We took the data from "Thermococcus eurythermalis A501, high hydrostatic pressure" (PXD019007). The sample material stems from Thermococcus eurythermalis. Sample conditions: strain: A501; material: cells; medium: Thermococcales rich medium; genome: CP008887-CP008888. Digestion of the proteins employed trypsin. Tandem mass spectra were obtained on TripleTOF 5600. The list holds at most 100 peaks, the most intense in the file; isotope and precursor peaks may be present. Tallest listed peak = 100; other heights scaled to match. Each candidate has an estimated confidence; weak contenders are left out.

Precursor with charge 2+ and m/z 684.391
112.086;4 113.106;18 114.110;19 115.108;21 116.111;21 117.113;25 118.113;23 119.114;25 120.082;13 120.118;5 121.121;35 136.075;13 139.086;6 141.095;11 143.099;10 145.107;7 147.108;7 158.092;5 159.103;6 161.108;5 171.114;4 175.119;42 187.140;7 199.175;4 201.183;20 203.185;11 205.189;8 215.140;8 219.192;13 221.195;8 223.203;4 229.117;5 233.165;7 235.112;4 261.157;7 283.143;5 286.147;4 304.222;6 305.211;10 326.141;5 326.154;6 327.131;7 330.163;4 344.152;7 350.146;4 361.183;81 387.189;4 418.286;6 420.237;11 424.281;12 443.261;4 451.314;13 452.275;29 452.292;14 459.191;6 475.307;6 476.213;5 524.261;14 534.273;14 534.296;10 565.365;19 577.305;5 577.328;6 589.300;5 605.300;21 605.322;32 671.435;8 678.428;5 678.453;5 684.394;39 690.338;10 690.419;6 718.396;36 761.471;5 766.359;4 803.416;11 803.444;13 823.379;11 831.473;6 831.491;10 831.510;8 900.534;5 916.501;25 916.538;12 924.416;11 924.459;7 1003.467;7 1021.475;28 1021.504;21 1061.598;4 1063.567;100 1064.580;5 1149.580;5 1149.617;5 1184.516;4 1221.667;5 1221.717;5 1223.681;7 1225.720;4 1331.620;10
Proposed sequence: (itraq8)-FILTLDGER
Reliability: confident
Not ruled out: none
Molecular formula: C55[13C]7H102N15[15N]O18
Intensity explained: 42%
Bonds covered: 7 of 8
Organism: Thermococcus eurythermalis
Neutral mass: 1366.767 Da
Stretches of unproven order: G7-E8
Peak assignments:
  112.086 imm. R-17
  113.106 reporter
  114.110 reporter
  115.108 reporter
  116.111 reporter
  117.113 reporter
  118.113 reporter
  119.114 reporter
  120.118 reporter
  121.121 reporter
  158.092 y1-17
  175.119 y1
  286.147 y2-18
  305.211 whole tag
  330.163 internal TLD
  344.152 y3-17
  361.183 y3
  387.189 internal TLDG
  424.281 a1
  452.275 b1
  459.191 y4-17
  476.213 y4
  565.365 b2
  589.300 y5
  678.453 b3
  684.394 precursor^2
  690.338 y6
  761.471 b4-18
  803.416 y7
  916.501 y8